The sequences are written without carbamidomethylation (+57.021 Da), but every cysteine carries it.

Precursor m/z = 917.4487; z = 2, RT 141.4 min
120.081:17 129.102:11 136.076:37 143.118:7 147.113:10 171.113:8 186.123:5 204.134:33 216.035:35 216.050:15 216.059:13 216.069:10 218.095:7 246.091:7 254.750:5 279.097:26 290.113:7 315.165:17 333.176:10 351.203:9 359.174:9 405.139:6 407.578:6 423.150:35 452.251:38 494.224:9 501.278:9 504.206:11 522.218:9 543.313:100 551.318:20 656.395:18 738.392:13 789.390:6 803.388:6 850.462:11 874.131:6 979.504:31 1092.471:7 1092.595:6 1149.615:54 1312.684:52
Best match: GSYDVYGIEADIVTFGK, very high, 99%
Modified residues: none
Elemental formula: C84H124N18O28
Calculated mass: 1832.8832 Da
Mass error: -0.2 ppm
Bonds covered: 11 of 16
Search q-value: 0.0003
Order not shown by the fragments: G1-D4, A10-I12
Explained peaks:
120.08  F immonium
129.10  y1-H2O
136.08  Y immonium
143.12  internal GI-CO
147.11  y1
171.11  internal GI
186.12  y2-H2O
204.13  y2
279.10  internal YD
290.11  b3-H2O
351.20  y3
405.14  b4-H2O
423.15  b4
452.25  y4
494.22  a5
504.21  b5-H2O
522.22  b5
551.32  y5
850.46  y8
979.50  y9
1092.60  y10
1149.62  y11
1312.68  y12

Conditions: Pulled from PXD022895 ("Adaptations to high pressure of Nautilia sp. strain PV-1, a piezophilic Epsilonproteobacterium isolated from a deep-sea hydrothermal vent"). Species sampled: Nautilia sp. PV-1. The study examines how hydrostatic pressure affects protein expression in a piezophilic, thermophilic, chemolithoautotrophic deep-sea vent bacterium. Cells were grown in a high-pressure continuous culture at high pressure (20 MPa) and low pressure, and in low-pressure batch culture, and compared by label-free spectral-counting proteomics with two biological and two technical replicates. Conditions of this sample: strain: PV-1; material: cells; genome: NZ_CP026530. The proteins were cleaved with trypsin. Instrument: Q Exactive HF.